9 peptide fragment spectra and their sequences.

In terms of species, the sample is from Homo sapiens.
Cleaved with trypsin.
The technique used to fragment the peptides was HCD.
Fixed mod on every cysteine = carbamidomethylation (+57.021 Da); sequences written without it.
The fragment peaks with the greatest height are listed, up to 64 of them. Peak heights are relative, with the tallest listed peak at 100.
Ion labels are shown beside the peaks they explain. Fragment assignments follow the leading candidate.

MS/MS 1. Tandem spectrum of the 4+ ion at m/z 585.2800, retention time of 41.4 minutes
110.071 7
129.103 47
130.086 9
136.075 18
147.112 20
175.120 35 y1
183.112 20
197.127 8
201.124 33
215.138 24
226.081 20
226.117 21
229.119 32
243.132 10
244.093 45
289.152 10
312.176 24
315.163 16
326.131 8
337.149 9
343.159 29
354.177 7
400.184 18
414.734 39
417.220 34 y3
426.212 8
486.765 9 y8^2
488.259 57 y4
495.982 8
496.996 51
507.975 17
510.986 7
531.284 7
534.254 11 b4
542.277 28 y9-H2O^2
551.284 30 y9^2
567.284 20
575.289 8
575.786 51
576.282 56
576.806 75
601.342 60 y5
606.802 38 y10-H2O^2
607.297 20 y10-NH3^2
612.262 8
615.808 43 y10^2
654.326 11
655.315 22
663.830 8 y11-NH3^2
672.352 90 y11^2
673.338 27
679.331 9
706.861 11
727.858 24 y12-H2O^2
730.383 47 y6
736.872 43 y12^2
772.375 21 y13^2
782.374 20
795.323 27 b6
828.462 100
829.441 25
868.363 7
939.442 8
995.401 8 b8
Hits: {"KFEEM[+15.9949]NAELEENKELAQNR": "near certain"}
Matched intensity: 38%; Protein match: E3 ubiquitin-protein ligase BRE1A (RNF20, Q5VTR2); Location: 324-342

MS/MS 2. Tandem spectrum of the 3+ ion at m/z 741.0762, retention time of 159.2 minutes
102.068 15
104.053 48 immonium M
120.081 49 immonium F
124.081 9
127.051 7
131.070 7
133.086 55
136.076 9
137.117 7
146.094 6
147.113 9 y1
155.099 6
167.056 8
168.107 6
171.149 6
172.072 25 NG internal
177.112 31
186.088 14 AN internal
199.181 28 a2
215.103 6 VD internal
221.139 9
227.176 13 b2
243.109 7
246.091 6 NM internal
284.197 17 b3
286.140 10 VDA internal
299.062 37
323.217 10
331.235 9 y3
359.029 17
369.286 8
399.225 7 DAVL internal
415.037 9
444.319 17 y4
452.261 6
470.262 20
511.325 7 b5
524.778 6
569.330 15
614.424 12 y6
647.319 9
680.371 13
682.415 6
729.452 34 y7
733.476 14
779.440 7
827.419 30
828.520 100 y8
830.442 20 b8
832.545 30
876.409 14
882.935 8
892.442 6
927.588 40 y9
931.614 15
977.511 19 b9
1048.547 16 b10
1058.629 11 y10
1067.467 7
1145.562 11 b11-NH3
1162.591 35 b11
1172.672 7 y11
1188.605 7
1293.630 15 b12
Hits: {"IIGINGDFFANMVVDAVLAIK at M+1": "very likely"}
Matched intensity: 55%; Protein match: T-complex protein 1 subunit alpha (TCP1, P17987); Location: 160-180

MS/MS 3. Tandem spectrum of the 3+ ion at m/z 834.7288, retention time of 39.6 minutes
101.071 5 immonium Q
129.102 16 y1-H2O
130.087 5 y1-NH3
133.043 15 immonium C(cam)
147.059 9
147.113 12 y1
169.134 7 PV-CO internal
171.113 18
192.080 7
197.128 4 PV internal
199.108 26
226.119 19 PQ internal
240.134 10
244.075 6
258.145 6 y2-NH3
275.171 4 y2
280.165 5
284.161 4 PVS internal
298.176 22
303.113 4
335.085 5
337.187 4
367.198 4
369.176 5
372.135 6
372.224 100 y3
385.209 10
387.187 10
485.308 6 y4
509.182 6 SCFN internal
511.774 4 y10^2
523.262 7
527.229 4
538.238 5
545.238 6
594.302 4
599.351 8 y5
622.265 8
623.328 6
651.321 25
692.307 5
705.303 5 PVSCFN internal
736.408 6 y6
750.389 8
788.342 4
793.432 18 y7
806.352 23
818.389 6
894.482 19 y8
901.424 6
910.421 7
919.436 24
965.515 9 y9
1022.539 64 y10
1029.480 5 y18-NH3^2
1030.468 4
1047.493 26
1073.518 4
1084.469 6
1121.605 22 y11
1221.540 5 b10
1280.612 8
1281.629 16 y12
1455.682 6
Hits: {"[+43.0058]-TPVSCFNIQMCVGATGHNIPQK": "near certain"}
Matched intensity: 52%; Protein match: Integrin alpha-IIb (ITGA2B, P08514); Location: 511-532

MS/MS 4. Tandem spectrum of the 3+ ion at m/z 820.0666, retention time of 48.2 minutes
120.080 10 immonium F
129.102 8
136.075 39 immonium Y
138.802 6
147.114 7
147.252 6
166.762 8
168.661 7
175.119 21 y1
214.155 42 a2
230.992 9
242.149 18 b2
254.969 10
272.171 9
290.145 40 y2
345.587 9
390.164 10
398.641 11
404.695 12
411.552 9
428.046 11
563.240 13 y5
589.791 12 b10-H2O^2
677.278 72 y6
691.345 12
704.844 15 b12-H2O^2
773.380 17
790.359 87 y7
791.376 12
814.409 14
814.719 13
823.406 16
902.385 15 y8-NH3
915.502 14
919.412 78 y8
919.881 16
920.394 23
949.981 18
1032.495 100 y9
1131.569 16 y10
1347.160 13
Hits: {"QLYKDKEFGSMVLELNASDDR": "very likely"}
Matched intensity: 66%; Protein match: Replication factor C subunit 5 (RFC5, P40937); Location: 76-96

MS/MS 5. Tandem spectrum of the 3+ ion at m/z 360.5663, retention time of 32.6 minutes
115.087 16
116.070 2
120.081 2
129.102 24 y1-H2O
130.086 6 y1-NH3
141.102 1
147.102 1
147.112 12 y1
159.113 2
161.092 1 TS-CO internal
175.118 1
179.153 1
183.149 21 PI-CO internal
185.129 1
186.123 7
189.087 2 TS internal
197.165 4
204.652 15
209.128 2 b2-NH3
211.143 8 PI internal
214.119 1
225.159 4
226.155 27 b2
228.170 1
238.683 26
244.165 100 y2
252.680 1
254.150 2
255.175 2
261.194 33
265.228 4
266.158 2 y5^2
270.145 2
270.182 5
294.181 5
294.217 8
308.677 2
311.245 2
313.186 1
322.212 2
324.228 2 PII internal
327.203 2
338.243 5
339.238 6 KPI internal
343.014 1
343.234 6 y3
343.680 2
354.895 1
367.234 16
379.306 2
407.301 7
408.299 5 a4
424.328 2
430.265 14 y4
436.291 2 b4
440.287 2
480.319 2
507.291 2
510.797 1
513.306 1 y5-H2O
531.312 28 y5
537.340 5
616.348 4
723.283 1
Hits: {"PKPIITSVPK": "near certain"}
Matched intensity: 56%; Protein match: Chromosome transmission fidelity protein 8 homolog (CHTF8, P0CG13); Location: 110-119

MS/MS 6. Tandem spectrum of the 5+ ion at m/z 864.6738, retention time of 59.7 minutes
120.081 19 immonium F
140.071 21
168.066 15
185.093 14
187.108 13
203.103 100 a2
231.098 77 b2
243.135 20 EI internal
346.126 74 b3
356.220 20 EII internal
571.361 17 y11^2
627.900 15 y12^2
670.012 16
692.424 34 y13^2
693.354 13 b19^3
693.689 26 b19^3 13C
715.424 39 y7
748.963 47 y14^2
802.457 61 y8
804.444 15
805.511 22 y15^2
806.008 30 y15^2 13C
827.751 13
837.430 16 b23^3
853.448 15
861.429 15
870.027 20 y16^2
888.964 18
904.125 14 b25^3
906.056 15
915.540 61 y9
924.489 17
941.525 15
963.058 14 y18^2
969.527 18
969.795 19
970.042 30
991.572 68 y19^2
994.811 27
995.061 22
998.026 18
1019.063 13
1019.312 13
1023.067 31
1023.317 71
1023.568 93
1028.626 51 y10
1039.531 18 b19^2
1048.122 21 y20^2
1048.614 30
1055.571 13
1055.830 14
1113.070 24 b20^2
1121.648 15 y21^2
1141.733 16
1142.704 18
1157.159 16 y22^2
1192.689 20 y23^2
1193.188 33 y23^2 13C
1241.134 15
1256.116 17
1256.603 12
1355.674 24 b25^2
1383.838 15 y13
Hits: {"TEDVNTLDSEKRTPLHVAAFLGDAEIIELLILSGARVNAK": "very likely"}
Matched intensity: 60%; Protein match: Serine/threonine-protein phosphatase 6 regulatory ankyrin repeat subunit B (ANKRD44, Q8N8A2); Location: 31-70

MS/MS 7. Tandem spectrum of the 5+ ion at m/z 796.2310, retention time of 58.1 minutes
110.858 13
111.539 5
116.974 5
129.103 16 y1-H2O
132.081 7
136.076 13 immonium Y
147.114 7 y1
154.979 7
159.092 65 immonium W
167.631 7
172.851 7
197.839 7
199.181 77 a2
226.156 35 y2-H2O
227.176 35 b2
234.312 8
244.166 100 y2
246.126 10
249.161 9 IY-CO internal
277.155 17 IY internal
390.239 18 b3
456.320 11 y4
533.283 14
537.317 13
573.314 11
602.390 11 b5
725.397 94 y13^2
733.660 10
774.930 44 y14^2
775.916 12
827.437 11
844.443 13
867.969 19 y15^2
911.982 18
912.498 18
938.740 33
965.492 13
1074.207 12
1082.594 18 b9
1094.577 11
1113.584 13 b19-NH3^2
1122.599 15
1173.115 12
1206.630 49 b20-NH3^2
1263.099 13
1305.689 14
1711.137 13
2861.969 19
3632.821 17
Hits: {"IIYIVHDEVKDKAFELELSWVGELTNGRHEIVPK": "very likely"}
Matched intensity: 64%; Protein match: Proteasome subunit alpha type-3 (PSMA3, P25788); Location: 197-230

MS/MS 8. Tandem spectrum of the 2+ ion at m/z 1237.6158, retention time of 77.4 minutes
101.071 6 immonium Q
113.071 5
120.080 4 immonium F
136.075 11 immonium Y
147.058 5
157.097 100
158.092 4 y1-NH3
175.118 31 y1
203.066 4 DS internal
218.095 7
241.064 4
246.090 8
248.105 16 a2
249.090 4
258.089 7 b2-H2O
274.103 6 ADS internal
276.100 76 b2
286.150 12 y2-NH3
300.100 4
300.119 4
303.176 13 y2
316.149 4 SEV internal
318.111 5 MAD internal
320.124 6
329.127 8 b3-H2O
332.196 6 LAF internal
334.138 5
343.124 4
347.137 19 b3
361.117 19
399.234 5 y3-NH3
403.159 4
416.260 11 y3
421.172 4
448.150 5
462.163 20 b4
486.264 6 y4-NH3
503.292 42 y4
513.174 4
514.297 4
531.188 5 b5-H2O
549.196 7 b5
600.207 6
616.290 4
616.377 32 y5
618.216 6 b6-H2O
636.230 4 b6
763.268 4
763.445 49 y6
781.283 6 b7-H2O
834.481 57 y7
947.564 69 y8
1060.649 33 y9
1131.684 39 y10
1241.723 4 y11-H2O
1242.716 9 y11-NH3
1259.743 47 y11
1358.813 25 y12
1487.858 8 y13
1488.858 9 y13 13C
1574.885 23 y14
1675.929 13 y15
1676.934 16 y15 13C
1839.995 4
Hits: {"[+43.0058]-TMADSSYTSEVQAILAFLSLQR": "near certain"}
Matched intensity: 78%; Protein match: Fermitin family homolog 3 (FERMT3, Q86UX7); Location: 460-481

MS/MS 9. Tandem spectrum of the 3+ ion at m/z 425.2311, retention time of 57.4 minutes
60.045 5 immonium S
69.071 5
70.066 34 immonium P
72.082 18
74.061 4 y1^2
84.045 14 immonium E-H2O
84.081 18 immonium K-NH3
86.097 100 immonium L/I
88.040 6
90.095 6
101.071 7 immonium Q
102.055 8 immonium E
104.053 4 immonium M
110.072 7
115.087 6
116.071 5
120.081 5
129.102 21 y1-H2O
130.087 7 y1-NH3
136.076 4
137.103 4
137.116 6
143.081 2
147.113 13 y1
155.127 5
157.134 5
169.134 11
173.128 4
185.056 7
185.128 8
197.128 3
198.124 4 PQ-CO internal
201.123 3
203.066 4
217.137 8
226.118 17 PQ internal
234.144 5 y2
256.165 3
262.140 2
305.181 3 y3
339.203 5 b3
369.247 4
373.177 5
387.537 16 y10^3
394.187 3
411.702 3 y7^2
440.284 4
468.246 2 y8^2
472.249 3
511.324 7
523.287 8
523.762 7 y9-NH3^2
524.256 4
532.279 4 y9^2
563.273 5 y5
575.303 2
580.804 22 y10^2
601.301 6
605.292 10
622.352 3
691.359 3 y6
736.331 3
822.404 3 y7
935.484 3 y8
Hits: {"IPQLMKEEASK": "near certain"}
Matched intensity: 63%; Protein match: E3 ubiquitin-protein ligase listerin (LTN1, O94822); Location: 286-296